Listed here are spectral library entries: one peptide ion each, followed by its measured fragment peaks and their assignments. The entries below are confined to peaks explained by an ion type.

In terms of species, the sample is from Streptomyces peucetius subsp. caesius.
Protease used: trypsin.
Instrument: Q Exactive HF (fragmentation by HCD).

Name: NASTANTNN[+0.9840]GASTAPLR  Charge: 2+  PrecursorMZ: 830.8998
- 158.092[306] = a2
- 169.061[80] = b2-NH3
- 175.119[234] = y1
- 186.088[541] = b2
- 216.098[107] = internal-NT
- 255.108[213] = b3-H2O
- 287.134[94] = internal-TAN
- 356.157[203] = b4-H2O
- 374.168[101] = b4
- 385.255[684] = y3
- 427.194[137] = b5-H2O
- 456.292[311] = y4
- 557.336[107] = y5
- 644.373[234] = y6
- 715.412[124] = y7
- 772.432[1000] = y8
- 870.436[97] = y9-NH3
- 887.455[588] = y9
- 984.479[91] = y10-NH3
- 1001.501[633] = y10
- 1102.553[423] = y11
- 1198.580[77] = y12-H2O
- 1199.562[218] = y12-NH3
- 1216.593[688] = y12
- 1287.617[384] = y13
- 1388.687[173] = y14
- 1475.686[75] = y15
Match confidence: firm, 99%

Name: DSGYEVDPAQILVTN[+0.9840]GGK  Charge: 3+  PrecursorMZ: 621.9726
- 129.102[364] = y1-H2O
- 130.087[130] = y1-NH3
- 136.076[1000] = imm(Y)
- 141.102[100] = internal-PA-CO
- 147.113[241] = y1
- 169.097[252] = internal-PA
- 175.071[161] = a2
- 183.113[132] = internal-VT-H2O
- 185.056[242] = b2-H2O
- 185.165[211] = internal-LV-CO
- 193.097[209] = internal-GY-CO
- 201.123[125] = internal-VT
- 203.067[127] = b2
- 204.135[102] = y2
- 213.160[87] = internal-LV
- 221.091[84] = internal-GY
- 242.077[225] = b3-H2O
- 260.089[128] = b3
- 261.156[584] = y3
- 284.126[106] = internal-DPA
- 293.112[156] = internal-YE
- 297.156[437] = internal-PAQ
- 358.171[115] = y4-H2O
- 376.183[534] = y4
- 395.155[142] = a4
- 412.181[178] = internal-DPAQ
- 423.152[100] = b4
- 459.217[170] = y5-H2O
- 477.230[638] = y5
- 552.192[161] = b5
- 558.283[78] = y6-H2O
- 576.300[524] = y6
- 651.258[77] = b6
- 671.370[76] = y7-H2O
- 689.387[472] = y7
- 766.280[176] = b7
- 802.466[217] = y8
- 913.513[74] = y9-NH3
- 934.381[106] = b9
- 1062.428[78] = b10
- 1098.605[114] = y11
Match confidence: firm, 99%